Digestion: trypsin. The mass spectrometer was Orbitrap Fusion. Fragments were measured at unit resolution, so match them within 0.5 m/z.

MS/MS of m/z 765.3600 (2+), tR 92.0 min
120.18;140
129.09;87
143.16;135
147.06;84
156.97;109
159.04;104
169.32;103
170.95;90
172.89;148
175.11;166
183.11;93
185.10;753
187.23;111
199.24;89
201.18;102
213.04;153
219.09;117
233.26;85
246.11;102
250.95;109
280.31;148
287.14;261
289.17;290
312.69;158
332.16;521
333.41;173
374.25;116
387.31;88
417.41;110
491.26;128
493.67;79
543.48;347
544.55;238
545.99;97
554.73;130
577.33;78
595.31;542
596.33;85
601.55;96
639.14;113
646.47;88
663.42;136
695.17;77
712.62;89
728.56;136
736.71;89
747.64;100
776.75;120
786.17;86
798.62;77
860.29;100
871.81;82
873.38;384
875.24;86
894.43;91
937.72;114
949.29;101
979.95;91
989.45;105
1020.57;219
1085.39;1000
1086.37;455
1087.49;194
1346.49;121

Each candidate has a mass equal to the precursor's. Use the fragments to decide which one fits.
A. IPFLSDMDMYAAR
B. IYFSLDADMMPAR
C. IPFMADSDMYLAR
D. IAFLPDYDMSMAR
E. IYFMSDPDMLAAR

D, i.e. IAFLPDYDMSMAR. Matched fragment ions of the b and y series: 2 for A, 2 for B, 2 for C, 8 for D and 3 for E.

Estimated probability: 0.99
Peaks accounted for: 175.11 (y1), 246.11 (y2), 595.31 (y5), 873.38 (y7), 1085.39 (y9), 543.48 (y9²⁺), 185.10 (b2), 332.16 (b3), 577.33 (y5-H2O), 120.18 (Imm-F), 596.33 (y5 13C), 1086.37 (y9 13C)